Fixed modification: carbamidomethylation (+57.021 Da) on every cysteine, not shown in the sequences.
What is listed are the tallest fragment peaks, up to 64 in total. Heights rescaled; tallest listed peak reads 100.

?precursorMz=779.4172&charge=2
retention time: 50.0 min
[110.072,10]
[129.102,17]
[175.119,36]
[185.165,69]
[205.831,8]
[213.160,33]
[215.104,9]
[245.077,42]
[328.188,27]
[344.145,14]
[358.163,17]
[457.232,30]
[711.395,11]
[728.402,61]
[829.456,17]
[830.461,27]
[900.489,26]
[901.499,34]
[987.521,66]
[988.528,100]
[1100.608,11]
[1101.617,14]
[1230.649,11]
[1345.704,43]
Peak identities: 175.12: y1 | 728.40: y6 | 829.46: y7 | 900.49: y8 | 987.52: y9 | 1100.61: y10 | 213.16: b2 | 328.19: b3 | 457.23: b4 | 185.17: a2 | 215.10: int VD | 245.08: int DE | 344.15: int VDE | 358.16: int DEL | 830.46: y7 isotope | 901.50: y8 isotope | 988.53: y9 isotope | 1101.62: y10 isotope
Ranking:
- IVDELSATPQNTLR isolated at M+1, 0.90
Molecular formula: C66H113N19O24
Matched intensity: 86%
Bonds covered: 8 of 13
Order taken from the database: I1-V2, P9-L13

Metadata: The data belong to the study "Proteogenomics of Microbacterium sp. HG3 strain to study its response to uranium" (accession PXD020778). In terms of species, the sample is from Microbacterium sp. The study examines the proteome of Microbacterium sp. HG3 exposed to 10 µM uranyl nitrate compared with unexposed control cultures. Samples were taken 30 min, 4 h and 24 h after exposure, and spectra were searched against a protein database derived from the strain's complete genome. Recorded for this sample: strain: HG3. Proteolysis: trypsin. The mass spectrometer used for acquisition was Q Exactive HF.